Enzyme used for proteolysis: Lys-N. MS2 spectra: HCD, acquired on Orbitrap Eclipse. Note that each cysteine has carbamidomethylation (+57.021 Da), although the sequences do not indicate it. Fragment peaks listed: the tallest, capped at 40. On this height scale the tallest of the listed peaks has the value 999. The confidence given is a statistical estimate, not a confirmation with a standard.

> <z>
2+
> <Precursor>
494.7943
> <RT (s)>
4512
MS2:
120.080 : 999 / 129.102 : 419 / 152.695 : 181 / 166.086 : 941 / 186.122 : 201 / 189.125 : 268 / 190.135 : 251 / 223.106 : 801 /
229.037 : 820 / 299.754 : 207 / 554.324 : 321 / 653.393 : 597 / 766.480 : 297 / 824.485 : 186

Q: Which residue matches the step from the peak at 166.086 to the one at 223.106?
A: The spacing of 57.020 matches glycine (G), whose residue mass is 57.021.

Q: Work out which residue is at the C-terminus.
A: Phenylalanine [F].

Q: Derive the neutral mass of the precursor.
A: 987.574 Da; that is (m/z − 1.00728) times 2.

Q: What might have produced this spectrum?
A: KPNTLVLGF, 99%

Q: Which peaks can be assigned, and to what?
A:
- immonium F, 120.08
- y1, 166.09
- y2, 223.11
- b5, 554.32
- b6, 653.39
- b7, 766.48